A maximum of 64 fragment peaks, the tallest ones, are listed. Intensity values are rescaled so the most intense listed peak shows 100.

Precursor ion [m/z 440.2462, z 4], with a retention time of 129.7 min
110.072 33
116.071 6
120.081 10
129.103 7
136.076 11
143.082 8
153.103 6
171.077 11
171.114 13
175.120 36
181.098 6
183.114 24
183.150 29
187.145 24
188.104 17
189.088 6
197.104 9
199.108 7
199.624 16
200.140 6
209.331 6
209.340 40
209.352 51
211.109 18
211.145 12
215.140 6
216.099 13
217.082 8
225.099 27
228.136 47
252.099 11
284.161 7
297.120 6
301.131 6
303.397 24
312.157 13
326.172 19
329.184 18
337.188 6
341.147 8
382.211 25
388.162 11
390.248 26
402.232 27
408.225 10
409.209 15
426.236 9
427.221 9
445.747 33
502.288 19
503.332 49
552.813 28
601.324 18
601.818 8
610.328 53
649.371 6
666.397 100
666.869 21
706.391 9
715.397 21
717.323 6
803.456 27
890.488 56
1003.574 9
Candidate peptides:
* LNTPLDTLSHYLSKR | very high
Calculated mass: 1756.9472 Da
Precursor error: +4.8 ppm
Explained intensity: 77%
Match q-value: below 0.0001
Fragment annotation:
110.072 33 Imm-H
116.071 6 n/a
120.081 10 n/a
129.103 7 n/a
136.076 11 Imm-Y
143.082 8 n/a
153.103 6 n/a
171.077 11 n/a
171.114 13 internal TP-CO
175.120 36 y1
181.098 6 internal TP-H2O
183.114 24 n/a
183.150 29 internal PL-CO
187.145 24 internal TL-CO
188.104 17 internal NT-CO
189.088 6 internal DT-CO
197.104 9 internal SH-CO
199.108 7 internal TP
199.624 16 n/a
200.140 6 a2
209.331 6 n/a
209.340 40 n/a
209.352 51 n/a
211.109 18 b2-NH3
211.145 12 internal PL
215.140 6 internal TL
216.099 13 internal NT
217.082 8 internal DT
225.099 27 internal SH
228.136 47 b2
252.099 11 n/a
284.161 7 n/a
297.120 6 n/a
301.131 6 internal HY
303.397 24 n/a
312.157 13 b3-NH3
326.172 19 internal PLD
329.184 18 b3
337.188 6 n/a
341.147 8 n/a
382.211 25 n/a
388.162 11 internal SHY
390.248 26 y3
402.232 27 y6++
408.225 10 b4-H2O
409.209 15 b4-NH3
426.236 9 b4
427.221 9 internal TPLD
445.747 33 y7++
502.288 19 y8++
503.332 49 y4
552.813 28 y9++
601.324 18 y10-H2O++
601.818 8 y10-NH3++
610.328 53 y10++
649.371 6 y5-NH3
666.397 100 y5
666.869 21 y11++
706.391 9 y12-H2O++
715.397 21 y12++
717.323 6 n/a
803.456 27 y6
890.488 56 y7
1003.574 9 y8

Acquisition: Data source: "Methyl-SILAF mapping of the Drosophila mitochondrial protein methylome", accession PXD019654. organism=Drosophila melanogaster. The digestion used trypsin. Fragmentation | HCD.